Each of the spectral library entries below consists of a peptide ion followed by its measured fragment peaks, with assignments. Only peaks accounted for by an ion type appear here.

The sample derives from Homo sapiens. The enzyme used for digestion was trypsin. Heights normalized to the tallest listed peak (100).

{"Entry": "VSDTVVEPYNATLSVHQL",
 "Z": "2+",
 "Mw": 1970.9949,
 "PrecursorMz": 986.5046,
 "masses": [1242.647,583.316,1371.688,1470.768,730.359,712.348,502.243,403.180,601.317,797.448,484.240,868.490,982.535,385.171,696.407,474.258,397.219,978.006,785.412,316.149],
 "heights": [100.00,37.28,26.98,26.12,22.24,22.08,18.69,18.01,15.54,12.26,10.89,7.95,6.41,5.37,5.26,5.10,5.05,3.58,3.28,3.22],
 "ann": ["y(11)","y(5)","y(12)","y(13)","b(7)","b(7)-H2O","b(5)","b(4)","b(6)","y(7)","b(5)-H2O","y(8)","y(9)","b(4)-H2O","y(6)","a(5)","y(3)","precursor-NH3^2+","y(14)^2+","internal DTV"]}
Match confidence: 99%